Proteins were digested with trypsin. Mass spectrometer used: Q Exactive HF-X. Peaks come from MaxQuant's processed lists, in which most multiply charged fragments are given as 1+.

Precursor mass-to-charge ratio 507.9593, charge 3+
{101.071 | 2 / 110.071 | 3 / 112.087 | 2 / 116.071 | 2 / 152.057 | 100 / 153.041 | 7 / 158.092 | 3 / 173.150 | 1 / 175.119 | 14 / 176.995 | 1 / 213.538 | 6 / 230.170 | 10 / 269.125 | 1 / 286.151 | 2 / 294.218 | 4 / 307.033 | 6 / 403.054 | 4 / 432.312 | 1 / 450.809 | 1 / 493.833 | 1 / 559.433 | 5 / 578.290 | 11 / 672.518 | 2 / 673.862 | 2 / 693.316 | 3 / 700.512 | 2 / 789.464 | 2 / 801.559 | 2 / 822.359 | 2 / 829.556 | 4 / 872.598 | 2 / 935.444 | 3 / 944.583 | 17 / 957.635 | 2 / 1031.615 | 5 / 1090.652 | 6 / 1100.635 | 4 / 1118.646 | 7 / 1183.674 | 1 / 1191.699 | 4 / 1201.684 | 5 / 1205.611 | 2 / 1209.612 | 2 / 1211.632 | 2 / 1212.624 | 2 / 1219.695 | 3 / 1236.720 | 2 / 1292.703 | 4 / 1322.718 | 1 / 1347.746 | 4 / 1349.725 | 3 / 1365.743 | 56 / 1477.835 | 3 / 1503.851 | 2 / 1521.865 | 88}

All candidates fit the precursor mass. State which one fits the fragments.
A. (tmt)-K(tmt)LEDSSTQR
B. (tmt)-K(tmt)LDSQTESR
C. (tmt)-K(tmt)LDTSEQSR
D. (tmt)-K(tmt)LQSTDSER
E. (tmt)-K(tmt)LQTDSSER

Candidate A.

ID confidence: 0.99
Peak identities: {"imm Q": 101.07, "imm R-NH3": 112.09, "y(1)-NH3": 158.09, "y(1)": 175.12, "intact tag": 230.17, "y(2)-NH3": 286.15, "b(1)++": 294.22, "a(1)": 559.43, "y(5)": 578.29, "a(2)": 672.52, "y(6)": 693.32, "b(2)": 700.51, "a(3)": 801.56, "y(7)": 822.36, "b(3)": 829.56, "y(8)": 935.44, "b(4)": 944.58, "b(5)": 1031.62, "a(6)": 1090.65, "b(6)-H2O": 1100.64, "b(6)": 1118.65, "a(7)": 1191.70, "b(7)-H2O": 1201.68, "b(7)": 1219.70, "b(8)": 1347.75, "precursor": 1521.87}